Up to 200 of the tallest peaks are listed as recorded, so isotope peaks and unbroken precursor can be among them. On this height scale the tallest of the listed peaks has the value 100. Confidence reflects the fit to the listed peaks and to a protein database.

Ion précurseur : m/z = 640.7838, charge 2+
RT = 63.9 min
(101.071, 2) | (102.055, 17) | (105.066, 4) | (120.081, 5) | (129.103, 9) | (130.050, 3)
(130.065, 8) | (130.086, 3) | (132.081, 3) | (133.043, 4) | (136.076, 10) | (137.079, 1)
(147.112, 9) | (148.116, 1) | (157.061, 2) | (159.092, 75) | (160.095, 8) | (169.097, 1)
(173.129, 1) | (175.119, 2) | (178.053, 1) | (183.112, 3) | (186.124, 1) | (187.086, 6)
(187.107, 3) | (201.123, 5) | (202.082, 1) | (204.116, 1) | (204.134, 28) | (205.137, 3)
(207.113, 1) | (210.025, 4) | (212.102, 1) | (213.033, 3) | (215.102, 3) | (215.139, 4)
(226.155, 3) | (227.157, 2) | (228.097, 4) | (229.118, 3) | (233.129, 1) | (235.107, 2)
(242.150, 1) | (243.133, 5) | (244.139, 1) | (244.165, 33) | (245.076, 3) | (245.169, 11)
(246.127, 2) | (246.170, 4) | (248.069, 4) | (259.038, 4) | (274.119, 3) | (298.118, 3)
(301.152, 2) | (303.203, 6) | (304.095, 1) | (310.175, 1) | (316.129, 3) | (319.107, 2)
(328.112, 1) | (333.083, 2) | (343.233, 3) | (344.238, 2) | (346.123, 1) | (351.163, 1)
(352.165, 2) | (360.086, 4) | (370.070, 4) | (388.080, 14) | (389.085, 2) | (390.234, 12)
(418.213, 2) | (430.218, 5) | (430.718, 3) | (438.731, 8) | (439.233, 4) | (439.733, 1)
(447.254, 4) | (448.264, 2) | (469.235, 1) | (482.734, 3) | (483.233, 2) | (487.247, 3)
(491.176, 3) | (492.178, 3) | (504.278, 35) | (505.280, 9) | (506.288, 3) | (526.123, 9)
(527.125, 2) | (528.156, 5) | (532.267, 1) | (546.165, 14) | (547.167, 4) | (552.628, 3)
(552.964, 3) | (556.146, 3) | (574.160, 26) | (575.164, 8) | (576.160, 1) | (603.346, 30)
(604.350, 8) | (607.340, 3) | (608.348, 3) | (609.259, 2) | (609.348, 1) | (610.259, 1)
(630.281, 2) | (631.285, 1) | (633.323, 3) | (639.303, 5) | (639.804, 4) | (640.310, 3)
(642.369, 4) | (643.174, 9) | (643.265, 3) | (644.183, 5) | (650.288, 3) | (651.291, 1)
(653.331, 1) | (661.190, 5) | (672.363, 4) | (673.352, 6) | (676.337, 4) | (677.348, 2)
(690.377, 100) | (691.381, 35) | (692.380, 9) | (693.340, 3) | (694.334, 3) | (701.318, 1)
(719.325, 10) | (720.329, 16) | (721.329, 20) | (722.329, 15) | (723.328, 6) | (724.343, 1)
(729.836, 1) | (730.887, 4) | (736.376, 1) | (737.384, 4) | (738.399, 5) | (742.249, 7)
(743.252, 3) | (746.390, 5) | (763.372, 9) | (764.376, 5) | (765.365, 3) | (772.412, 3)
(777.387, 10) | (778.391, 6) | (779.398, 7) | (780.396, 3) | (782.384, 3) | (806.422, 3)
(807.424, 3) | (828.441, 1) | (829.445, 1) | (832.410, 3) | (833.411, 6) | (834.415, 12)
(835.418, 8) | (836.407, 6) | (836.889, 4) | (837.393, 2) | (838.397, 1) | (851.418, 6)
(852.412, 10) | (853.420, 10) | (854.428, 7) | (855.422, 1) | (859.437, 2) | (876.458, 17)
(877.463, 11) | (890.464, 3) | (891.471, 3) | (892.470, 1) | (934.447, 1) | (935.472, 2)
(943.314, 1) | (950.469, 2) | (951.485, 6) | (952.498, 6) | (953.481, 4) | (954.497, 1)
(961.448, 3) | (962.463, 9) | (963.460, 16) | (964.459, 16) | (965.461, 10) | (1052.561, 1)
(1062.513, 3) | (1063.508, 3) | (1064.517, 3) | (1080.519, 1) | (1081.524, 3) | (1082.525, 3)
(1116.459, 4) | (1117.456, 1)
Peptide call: C(cam)DEWSVNSVGK
P(correct): 0.99
Modifications: carbamidomethylation on C1; Theoretical neutral mass: 1279.5503 Da; Bond coverage: 8 of 10; Protein: Serotransferrin (TF, P02787); Position in protein: 374-384; Measured neutral mass: 1279.553 Da; Order not shown by the fragments: C1-E3
Peak identities:
102.055,immonium E
129.103,y(1)-H2O
130.086,y(1)-NH3
133.043,a(1)
147.112,y(1)
148.116,y(1) isotope
159.092,immonium W
160.095,immonium W isotope
186.124,y(2)-H2O
187.107,y(2)-NH3
202.082,int NS
204.134,y(2)
205.137,y(2) isotope
245.076,int DE
248.069,a(2)
274.119,int WS
298.118,int EW-H2O
301.152,int SVN
303.203,y(3)
316.129,int EW
390.234,y(4)
430.218,y(8)-NH3++
430.718,y(8)-NH3++ isotope
438.731,y(8)++
439.233,y(8)++ isotope
439.733,y(8)++ 2nd isotope
487.247,y(5)-NH3
504.278,y(5)
505.280,y(5) isotope
506.288,y(5) 2nd isotope
603.346,y(6)
604.350,y(6) isotope
672.363,y(7)-H2O
673.352,y(7)-NH3
690.377,y(7)
691.381,y(7) isotope
692.380,y(7) 2nd isotope
859.437,y(8)-NH3
876.458,y(8)
877.463,y(8) isotope

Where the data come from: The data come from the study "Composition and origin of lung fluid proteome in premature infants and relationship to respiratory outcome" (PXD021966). Organism: Homo sapiens. The sample: material: tracheal aspirate; clinical group: intubated premature infant with lung injury. The protease used was trypsin. Spectra were acquired by HCD fragmentation; the instrument was Q Exactive.